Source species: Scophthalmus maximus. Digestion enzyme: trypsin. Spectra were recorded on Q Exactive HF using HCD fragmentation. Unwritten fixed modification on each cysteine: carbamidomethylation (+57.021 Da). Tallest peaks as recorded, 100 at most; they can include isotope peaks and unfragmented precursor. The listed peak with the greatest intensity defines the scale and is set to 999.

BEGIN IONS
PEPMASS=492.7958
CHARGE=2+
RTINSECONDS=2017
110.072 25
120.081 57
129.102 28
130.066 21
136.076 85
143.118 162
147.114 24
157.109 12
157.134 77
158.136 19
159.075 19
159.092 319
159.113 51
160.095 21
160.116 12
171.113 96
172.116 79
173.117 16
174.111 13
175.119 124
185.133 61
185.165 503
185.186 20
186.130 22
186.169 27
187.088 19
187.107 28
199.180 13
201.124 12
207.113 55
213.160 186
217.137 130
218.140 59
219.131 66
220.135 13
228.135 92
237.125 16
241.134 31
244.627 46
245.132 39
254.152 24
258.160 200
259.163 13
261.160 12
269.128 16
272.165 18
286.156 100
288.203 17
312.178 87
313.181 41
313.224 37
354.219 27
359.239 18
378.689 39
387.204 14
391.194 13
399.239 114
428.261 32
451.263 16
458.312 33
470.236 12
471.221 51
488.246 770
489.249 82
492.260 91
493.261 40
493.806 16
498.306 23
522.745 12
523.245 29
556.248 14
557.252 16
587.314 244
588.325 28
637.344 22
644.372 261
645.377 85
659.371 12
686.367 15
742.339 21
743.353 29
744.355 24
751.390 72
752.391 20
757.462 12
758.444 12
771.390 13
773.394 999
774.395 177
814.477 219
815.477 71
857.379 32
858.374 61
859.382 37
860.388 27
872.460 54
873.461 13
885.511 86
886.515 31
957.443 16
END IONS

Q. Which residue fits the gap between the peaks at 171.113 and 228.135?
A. A gap of 57.022 fits glycine (G), residue mass 57.021.

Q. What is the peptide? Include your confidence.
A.
* VAGIGEVLAR - near certain, 99%

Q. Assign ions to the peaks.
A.
143.118 → a2
157.109 → y1-H2O
171.113 → b2
175.119 → y1
228.135 → b3
359.239 → y3
458.312 → y4
644.372 → y6
645.377 → y6 13C
757.462 → y7
814.477 → y8
815.477 → y8 13C
885.511 → y9
886.515 → y9 13C
Probably co-isolated: LVWVPSER, charge 2, m/z 493.28; its peaks: b2 213.160, y3 391.194, b3 399.239, y4 488.246, b4 498.306, y5 587.314, y6 773.394, y7 872.460